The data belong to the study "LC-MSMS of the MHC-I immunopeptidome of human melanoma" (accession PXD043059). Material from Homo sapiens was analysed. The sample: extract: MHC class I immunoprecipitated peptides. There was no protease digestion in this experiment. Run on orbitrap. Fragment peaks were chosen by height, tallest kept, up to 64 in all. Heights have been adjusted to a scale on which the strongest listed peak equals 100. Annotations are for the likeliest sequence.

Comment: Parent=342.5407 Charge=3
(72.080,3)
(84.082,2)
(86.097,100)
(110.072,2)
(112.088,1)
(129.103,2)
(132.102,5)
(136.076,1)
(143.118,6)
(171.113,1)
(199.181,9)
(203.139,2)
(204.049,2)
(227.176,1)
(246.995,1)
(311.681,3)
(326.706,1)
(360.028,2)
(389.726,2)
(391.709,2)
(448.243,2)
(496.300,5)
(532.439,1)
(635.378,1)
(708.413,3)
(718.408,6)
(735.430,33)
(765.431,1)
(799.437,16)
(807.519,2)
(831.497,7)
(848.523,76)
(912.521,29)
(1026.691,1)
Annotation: {"132.102": "y1 +L", "203.139": "y2 +A", "496.300": "y4 +HR", "326.706": "y5++ +R", "799.437": "y6 +M(+15.99)", "912.521": "y7 +L", "227.176": "b2 +LL", "635.378": "y5-NH3", "391.709": "y6-NH3++", "848.523": "y7-CH4SO", "199.181": "a2", "86.097": "immonium L/I", "110.072": "immonium H", "112.088": "immonium R-NH3"}
Top candidate: LLM(+15.99)RHRAL (99%)
Modifications: oxidation on M3
Elemental formula: C44H80N16O10S
Monoisotopic mass: 1024.5964 Da
Precursor mass error: +3.8 ppm
Share of listed intensity explained: 75%
Bonds covered: 6 of 7
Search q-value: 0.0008
Organism: Homo sapiens
Precursor neutral mass: 1024.600 Da
Order taken from the database: H5-R6